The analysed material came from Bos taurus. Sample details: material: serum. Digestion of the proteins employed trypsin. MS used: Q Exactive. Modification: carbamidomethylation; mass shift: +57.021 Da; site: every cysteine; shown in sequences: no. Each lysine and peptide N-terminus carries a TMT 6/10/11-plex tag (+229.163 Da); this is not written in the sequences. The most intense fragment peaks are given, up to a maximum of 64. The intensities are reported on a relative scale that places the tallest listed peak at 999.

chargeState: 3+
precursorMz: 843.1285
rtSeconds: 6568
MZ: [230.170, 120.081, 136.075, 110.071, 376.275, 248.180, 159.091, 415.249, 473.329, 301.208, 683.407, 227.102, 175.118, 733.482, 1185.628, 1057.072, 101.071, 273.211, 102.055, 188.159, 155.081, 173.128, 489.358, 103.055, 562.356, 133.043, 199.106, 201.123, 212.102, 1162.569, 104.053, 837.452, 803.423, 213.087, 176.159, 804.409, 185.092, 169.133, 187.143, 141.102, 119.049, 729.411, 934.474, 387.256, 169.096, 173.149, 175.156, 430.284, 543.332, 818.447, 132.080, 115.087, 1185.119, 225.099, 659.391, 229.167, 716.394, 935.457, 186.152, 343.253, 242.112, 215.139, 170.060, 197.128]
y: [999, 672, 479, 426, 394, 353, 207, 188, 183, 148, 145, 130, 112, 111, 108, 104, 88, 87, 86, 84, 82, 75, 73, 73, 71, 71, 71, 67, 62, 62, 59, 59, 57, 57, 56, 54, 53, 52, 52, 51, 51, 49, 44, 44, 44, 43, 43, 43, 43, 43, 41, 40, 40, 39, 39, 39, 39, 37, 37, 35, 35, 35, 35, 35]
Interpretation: ANPGFSMLDFLSERPFLK
Probability: 99%
PTMs: only the fixed ones
Molecular formula: C112[13C]8H185N25[15N]2O30S
Theoretical neutral mass: 2526.3710 Da
Mass error: -2.9 ppm
Bonds covered: 9 of 17
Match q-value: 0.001
Taxon: Bos taurus
Neutral mass: 2526.364 Da
Residues whose order the peaks leave open: P3-F5, L8-D9, F10-R14, P15-F16
Peak identities:
m/z 376.275: y1
m/z 489.358: y2
m/z 733.482: y4
m/z 683.407: y9^2+
m/z 1057.072: y16^2+
m/z 301.208: b1
m/z 415.249: b2
m/z 716.394: b5
m/z 803.423: b6
m/z 934.474: b7
m/z 1162.569: b9
m/z 273.211: a1
m/z 387.256: a2
m/z 837.452: parent-NH3^3+
m/z 102.055: imm E
m/z 104.053: imm M
m/z 120.081: imm F
m/z 230.170: tag ion